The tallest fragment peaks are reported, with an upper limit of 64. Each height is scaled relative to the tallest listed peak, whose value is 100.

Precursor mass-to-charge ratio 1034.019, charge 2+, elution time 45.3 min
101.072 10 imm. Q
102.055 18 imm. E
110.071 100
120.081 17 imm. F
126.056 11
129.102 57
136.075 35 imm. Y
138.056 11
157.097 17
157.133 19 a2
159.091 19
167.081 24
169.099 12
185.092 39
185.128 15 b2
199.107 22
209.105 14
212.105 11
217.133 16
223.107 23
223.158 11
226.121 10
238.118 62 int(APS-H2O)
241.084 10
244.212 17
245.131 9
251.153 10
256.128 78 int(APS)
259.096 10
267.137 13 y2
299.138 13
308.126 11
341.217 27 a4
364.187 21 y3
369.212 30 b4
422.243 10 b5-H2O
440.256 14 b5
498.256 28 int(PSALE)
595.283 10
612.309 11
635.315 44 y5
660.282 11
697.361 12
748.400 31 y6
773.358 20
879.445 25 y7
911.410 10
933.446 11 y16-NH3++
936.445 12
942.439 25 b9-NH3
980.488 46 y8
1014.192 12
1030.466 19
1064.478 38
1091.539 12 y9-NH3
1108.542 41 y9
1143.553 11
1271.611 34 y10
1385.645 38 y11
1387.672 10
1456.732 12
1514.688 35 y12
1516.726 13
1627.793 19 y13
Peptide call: LAPSALENYQTMLRDPTF, probability 99%
Formula: C92H143N23O29S
Protein's organism: Diaphorina citri
Measured neutral mass: 2066.023 Da
Residues whose order the peaks leave open: L1-A2, P3-S4, R14-D15, T17-F18

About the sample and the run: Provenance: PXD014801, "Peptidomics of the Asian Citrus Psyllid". The sample analysed here came from Diaphorina citri. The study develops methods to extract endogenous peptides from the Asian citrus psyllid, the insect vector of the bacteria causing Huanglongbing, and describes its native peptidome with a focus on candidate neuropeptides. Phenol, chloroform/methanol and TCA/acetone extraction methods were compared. These peptides were analyzed without prior protease digestion. The experiment used Orbitrap Fusion Lumos as its mass spectrometer.